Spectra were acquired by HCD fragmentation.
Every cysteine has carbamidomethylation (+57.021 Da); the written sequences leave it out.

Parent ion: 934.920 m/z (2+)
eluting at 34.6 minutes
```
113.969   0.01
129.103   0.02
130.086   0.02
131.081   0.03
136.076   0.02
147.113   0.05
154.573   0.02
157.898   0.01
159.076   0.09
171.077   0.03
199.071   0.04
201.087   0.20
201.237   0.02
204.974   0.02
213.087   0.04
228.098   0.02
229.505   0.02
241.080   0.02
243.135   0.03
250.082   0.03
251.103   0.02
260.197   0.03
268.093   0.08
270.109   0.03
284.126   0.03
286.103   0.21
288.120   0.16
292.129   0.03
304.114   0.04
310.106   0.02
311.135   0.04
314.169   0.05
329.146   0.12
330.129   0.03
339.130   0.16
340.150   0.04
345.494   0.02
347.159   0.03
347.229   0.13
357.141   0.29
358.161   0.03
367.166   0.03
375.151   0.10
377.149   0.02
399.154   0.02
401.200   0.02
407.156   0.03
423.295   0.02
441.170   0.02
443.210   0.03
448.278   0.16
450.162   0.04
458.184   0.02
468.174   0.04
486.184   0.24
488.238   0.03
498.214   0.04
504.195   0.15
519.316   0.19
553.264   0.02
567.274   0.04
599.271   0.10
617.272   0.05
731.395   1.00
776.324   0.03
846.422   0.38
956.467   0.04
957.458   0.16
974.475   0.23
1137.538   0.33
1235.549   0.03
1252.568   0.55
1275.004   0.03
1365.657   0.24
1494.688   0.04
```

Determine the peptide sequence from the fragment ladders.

The 2+ precursor ion, m/z 934.920, has neutral mass 1867.825 Da.

y series, C-terminal residue first, counted from water plus a proton (19.018):
y1 147.113: +128.095 = K
y2 260.197: +113.084 = L/I
y3 347.229: +87.032 = S
y4 448.278: +101.049 = T
y5 519.316: +71.038 = A
y7 731.395: +212.079 = a gap consistent with D + P
y8 846.422: +115.027 = D
y9 974.475: +128.053 = Q
y10 1137.538: +163.063 = Y
y11 1252.568: +115.030 = D
y12 1365.657: +113.089 = L/I
y13 1494.688: +129.031 = E
Subtracting the last y ion from MH+: 374.14 = residues left unassigned

b ions, from the N-terminus, starting at a proton (1.007):
b? 304.114: +303.107 = residues left unassigned
b? 375.151: +71.037 = A
b? 504.195: +129.044 = E
b? 617.272: +113.077 = L/I

Together the steps give [gap 303.107]AELDYQD[gap 212.079]ATSLK, with each open stretch written as its mass. L = Leu or Ile.

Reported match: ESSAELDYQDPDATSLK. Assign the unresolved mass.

ESS accounts for the 303.107 gap (calc. 303.107).
PD accounts for the 212.079 gap (calc. 212.080).
Calculated mass 1867.832 Da; observed 1867.825 Da.

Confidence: 90%
Explained peaks: 129.103 -> y1-H2O; 130.086 -> y1-NH3; 131.081 -> SA-CO internal; 136.076 -> Imm-Y; 147.113 -> y1; 159.076 -> SA internal; 199.071 -> b2-H2O; 201.087 -> AE internal; 213.087 -> DP internal; 243.135 -> EL internal; 260.197 -> y2; 270.109 -> SAE-H2O internal; 284.126 -> PDA internal; 286.103 -> b3-H2O; 288.120 -> SAE internal; 292.129 -> YQ internal; 304.114 -> b3; 314.169 -> AEL internal; 340.150 -> ELD-H2O internal; 347.159 -> a4; 347.229 -> y3; 357.141 -> b4-H2O; 358.161 -> ELD internal; 375.151 -> b4; 399.154 -> DPDA internal; 401.200 -> SAEL internal; 407.156 -> DYQ internal; 448.278 -> y4; 486.184 -> b5-H2O; 504.195 -> b5; 519.316 -> y5; 599.271 -> b6-H2O; 617.272 -> b6; 731.395 -> y7; 846.422 -> y8; 956.467 -> y9-H2O; 957.458 -> y9-NH3; 974.475 -> y9; 1137.538 -> y10; 1235.549 -> y11-NH3; 1252.568 -> y11; 1365.657 -> y12; 1494.688 -> y13